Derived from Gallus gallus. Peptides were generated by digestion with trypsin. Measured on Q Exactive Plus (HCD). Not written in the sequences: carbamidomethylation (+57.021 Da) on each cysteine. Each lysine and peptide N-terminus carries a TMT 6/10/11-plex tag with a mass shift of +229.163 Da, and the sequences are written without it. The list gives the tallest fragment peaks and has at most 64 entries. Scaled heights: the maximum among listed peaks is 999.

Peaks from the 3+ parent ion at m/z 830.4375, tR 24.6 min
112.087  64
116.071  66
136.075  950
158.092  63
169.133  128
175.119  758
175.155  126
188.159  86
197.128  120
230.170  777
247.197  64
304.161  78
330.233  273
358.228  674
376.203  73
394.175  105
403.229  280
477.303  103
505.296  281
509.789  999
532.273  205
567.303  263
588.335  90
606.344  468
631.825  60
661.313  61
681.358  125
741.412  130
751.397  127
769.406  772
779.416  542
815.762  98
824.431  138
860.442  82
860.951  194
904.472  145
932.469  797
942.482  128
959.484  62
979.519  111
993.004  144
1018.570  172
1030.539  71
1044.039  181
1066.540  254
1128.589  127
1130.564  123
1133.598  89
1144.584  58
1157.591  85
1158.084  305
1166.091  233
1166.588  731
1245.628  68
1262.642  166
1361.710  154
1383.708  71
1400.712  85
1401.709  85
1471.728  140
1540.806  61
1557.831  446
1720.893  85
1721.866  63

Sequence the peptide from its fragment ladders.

The precursor is at m/z 830.4375, its charge is 3+, and its neutral mass is 2488.291 Da.

y series, reading in from the C-terminus, initial value water plus a proton (19.018):
y1 175.119: +156.101 = R
y2 304.161: +129.042 = E
y3 403.229: +99.068 = V
y4 532.273: +129.044 = E
y5 661.313: +129.040 = E
y6 1018.570: +357.257 = K(+229.16)
y7 1133.598: +115.028 = D
y8 1262.642: +129.044 = E
y9 1361.710: +99.068 = V
y11 1557.831: +196.121 = perhaps P + V (order unknown)
y12 1720.893: +163.062 = Y
Mass difference, last y ion to MH+: 768.40 = an unread stretch

With a proton (1.007) as the starting point, the b ladder from the N-terminus reads:
b1 358.228: +357.221 = Q with the terminal +229.16
b2 505.296: +147.068 = F
b3 606.344: +101.048 = T
b4 769.406: +163.062 = Y
b5 932.469: +163.063 = Y
b7 1128.589: +196.120 = perhaps P + V (order unknown)
b 1471.728: +343.139 = an unread stretch

So far the sequence reads QFTYY[196.120 Da]VEDKEEVER, with masses in place of the unread parts.

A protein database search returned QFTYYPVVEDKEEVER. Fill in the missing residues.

The gap of 196.120 is PV, calculated 196.121.
Total: 2488.289 Da calculated, 2488.291 Da from the precursor.

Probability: 99%
Annotation: 112.087: imm(R-NH3), 136.075: imm(Y), 158.092: y_1-NH3, 169.133: internal PV-CO, 175.119: y_1, 197.128: internal PV, 230.170: cleaved tag, 304.161: y_2, 330.233: a_1, 358.228: b_1, 403.229: y_3, 477.303: a_2, 505.296: b_2, 509.789: y_6^2, 532.273: y_4, 567.303: y_7^2, 588.335: b_3-H2O, 606.344: b_3, 631.825: y_8^2, 661.313: y_5, 681.358: y_9^2, 741.412: a_4, 751.397: b_4-H2O, 769.406: b_4, 779.416: y_11^2, 824.431: prec-H2O^3, 860.951: y_12^2, 904.472: a_5, 932.469: b_5, 942.482: y_13^2, 979.519: b_12^2, 993.004: y_14^2, 1018.570: y_6, 1044.039: b_13^2, 1066.540: y_15^2, 1128.589: b_7, 1133.598: y_7, 1158.084: b_15^2, 1262.642: y_8, 1361.710: y_9, 1471.728: b_10, 1540.806: y_11-NH3, 1557.831: y_11, 1720.893: y_12